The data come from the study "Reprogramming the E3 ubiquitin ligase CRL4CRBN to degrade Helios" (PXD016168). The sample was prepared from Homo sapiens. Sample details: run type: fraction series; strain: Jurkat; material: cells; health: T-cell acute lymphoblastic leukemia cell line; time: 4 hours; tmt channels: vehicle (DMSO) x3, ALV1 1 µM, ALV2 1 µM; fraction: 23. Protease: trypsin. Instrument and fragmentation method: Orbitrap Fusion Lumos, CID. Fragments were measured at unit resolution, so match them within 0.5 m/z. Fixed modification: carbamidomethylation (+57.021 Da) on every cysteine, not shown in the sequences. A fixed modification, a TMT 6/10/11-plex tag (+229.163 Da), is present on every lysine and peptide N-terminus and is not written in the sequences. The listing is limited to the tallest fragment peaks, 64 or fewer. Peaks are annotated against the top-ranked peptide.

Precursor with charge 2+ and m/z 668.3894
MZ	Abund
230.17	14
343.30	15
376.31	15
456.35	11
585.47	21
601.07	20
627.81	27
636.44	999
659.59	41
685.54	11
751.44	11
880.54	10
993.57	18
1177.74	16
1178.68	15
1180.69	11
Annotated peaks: 376.31 y1, 343.30 b1, 456.35 b2, 585.47 b3, 659.59 precursor-H2O++
Candidate: LLENM[Oxidation]NK
ID confidence: 0.90
Modified residues: oxidation on M5
Elemental formula: C52[13C]8H104N12[15N]2O17S
Calculated mass: 1334.7634 Da
Mass error: +0.7 ppm
Share of listed intensity explained: 8%
Source protein: Biogenesis of lysosome-related organelles complex 1 subunit 2 (BLOC1S2, Q6QNY1)
Location: 65-71
Taxon: Homo sapiens
Order not shown by the fragments: N4-N6